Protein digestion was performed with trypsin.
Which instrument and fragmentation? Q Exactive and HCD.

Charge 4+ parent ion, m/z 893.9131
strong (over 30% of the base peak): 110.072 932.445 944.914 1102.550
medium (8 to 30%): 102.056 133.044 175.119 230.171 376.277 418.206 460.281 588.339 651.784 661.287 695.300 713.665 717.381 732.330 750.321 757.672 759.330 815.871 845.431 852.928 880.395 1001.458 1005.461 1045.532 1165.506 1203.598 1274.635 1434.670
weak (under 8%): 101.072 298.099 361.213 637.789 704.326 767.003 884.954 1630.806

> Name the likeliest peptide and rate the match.
[TMT6plex]-MVQEQC[Carbamidomethyl]C[Carbamidomethyl]HSQLEELHC[Carbamidomethyl]ATGISLANEQDR - confident, 99%

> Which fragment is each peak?
110.072: immonium H; 944.914: b13++; 932.445: y8; 1102.550: y10; 1274.635: y12; 1203.598: y11; 230.171: cleaved tag; 175.119: y1; 1434.670: y13; 1001.458: b14++; 880.395: b12++; 732.330: y6; 759.330: b10++; 815.871: b11++; 588.339: b3; 133.044: immonium C(cam); 695.300: b9++; 717.381: b4; 1045.532: y9; 1165.506: b7; 460.281: b2; 661.287: y5; 713.665: b15+++; 418.206: y3; 750.321: b10-H2O++; 651.784: b8++; 102.056: immonium E; 767.003: b16+++; 298.099: internal-C[Carbamidomethyl]H; 101.072: immonium Q; 361.213: b1

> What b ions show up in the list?
b1, b2, b3, b4, b7, b8, b9, b10, b11, b12, b13, b14, b15 and b16.